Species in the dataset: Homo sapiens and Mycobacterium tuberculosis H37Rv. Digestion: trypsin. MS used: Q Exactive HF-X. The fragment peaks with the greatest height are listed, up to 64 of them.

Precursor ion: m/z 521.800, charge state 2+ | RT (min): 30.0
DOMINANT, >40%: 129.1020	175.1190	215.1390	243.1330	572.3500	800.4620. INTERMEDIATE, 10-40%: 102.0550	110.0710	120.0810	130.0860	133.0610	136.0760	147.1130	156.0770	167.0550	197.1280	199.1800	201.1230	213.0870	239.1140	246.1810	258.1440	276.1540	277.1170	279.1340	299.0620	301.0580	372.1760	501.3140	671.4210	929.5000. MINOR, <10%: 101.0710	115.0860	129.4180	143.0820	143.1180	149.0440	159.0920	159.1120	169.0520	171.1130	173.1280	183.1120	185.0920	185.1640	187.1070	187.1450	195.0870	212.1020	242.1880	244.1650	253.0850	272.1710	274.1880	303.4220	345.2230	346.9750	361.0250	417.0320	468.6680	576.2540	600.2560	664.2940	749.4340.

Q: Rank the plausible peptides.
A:
1. LEEVAGVAVR | near certain

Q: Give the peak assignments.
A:
imm(E): 102.0550
y1: 175.1190
a2: 215.1390
b2: 243.1330
y2: 274.1880
y3: 345.2230
b3: 372.1760
y5: 501.3140
y6: 572.3500
y7: 671.4210
y8: 800.4620
y9: 929.5000

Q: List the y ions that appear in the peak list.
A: y1, y2, y3, y5, y6, y7, y8 and y9.

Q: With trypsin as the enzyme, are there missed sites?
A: Missed cleavages: none.

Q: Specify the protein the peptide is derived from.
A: Vitamin B12-dependent ribonucleoside-diphosphate reductase (nrdZ, P9WH77, Mycobacterium tuberculosis), residues 423 to 432.